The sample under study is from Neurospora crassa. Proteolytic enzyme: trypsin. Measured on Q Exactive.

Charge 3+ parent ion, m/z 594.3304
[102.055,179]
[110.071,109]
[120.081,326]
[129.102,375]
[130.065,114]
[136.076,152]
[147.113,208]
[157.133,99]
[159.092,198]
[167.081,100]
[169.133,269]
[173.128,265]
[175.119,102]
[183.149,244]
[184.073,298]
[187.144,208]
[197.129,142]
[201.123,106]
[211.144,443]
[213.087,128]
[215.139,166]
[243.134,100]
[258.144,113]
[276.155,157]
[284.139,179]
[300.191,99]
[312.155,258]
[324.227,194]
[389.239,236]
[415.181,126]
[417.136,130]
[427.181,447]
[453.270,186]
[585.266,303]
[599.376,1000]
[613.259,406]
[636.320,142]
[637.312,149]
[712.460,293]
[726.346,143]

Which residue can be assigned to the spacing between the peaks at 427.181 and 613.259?
The residue matching the gap of 186.078 is tryptophan (W), residue mass 186.079.

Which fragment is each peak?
{"599.376": "y5", "427.181": "b4", "211.144": "int LP", "613.259": "b5", "129.102": "y1-H2O", "585.266": "a5", "712.460": "y6", "169.133": "a2", "312.155": "b3", "183.149": "int LP-CO", "389.239": "y3", "187.144": "int TL-CO", "147.113": "y1", "159.092": "immonium W", "324.227": "int LLP", "453.270": "int PLLE", "102.055": "immonium E", "215.139": "int TL", "276.155": "y2", "726.346": "b6", "197.129": "b2", "258.144": "y2-H2O", "243.134": "int IE", "300.191": "y5 2+"}

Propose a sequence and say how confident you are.
PVDDWIETLLPLLEK - 99%

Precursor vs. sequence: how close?
With a calculated m/z of 594.3292, the error comes to +2.0 ppm.